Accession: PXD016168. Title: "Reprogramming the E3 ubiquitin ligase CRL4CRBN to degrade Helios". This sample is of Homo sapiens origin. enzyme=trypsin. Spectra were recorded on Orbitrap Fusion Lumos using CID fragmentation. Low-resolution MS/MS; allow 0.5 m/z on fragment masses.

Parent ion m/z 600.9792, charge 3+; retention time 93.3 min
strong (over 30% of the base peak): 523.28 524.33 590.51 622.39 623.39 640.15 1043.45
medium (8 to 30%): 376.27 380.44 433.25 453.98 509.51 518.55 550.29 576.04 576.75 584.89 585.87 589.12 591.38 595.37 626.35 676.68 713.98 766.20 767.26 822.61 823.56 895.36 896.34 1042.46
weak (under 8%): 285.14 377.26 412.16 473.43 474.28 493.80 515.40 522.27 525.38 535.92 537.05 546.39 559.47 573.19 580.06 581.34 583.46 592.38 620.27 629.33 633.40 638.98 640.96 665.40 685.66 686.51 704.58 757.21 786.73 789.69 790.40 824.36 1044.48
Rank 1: [TMT6plex]-YEEDEFHVFK[TMT6plex]
ID confidence: 99%
Mods: a TMT 6/10/11-plex tag on the N-terminus and a TMT 6/10/11-plex tag on K10
Chemical formula: C79[13C]8H123N15[15N]2O24
Precursor mass error: +1.2 ppm
Matched intensity: 57%
Bonds covered: 8 of 9
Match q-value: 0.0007
Source protein: Tesmin (TESMIN, Q9Y4I5)
Organism: Homo sapiens
Observed mass: 1799.916 Da
Fragment annotation: 376.27 y1; 377.26 y1 M+1; 380.44 y4²⁺; 453.98 y5²⁺; 509.51 y6-H2O²⁺; 518.55 y6²⁺; 522.27 b2; 523.28 y2; 524.33 y2 M+1; 576.04 y7²⁺; 590.51 b7²⁺; 622.39 y3; 640.15 b8²⁺ or y8²⁺; 766.20 b4; 767.26 b4 M+1; 895.36 b5; 1042.46 b6